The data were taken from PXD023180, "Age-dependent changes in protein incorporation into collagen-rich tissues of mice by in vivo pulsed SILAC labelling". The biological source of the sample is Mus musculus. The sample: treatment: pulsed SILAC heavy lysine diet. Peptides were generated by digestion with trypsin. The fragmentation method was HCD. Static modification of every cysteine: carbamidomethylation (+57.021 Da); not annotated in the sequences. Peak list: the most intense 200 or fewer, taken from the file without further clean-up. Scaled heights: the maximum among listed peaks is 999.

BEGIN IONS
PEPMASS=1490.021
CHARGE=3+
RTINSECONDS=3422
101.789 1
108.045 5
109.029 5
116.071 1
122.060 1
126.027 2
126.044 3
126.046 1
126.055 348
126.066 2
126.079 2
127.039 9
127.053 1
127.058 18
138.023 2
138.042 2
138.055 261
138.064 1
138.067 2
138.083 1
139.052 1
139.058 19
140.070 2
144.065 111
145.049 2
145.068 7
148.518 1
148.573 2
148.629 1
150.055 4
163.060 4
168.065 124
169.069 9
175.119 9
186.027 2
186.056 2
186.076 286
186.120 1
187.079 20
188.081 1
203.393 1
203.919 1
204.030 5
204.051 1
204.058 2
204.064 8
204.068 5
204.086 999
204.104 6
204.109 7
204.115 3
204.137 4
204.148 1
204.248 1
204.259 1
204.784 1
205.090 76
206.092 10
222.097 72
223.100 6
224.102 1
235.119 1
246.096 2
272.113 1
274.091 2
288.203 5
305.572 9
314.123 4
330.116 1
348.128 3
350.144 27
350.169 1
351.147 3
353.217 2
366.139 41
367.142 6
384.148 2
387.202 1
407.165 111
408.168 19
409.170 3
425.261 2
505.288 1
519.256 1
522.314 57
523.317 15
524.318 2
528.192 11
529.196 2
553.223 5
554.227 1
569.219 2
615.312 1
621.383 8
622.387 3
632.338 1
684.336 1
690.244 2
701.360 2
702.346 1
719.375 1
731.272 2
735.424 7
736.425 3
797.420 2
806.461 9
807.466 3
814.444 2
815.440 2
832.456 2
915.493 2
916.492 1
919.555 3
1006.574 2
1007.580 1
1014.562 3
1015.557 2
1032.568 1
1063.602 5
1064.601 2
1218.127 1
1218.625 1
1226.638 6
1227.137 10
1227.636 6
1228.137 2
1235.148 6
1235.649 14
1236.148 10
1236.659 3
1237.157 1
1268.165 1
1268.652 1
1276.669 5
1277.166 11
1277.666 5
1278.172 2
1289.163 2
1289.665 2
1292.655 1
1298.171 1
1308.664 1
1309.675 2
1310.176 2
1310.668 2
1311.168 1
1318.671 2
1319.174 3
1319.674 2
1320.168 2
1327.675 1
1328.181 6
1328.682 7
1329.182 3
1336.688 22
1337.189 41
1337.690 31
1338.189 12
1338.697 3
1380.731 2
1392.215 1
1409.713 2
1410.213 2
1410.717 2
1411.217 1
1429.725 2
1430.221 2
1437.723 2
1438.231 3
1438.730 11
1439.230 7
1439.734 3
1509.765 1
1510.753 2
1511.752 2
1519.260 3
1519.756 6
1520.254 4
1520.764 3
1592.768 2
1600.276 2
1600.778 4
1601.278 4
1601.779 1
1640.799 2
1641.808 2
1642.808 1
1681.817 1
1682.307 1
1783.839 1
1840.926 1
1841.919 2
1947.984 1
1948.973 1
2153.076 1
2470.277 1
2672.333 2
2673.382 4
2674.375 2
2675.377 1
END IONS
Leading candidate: unknown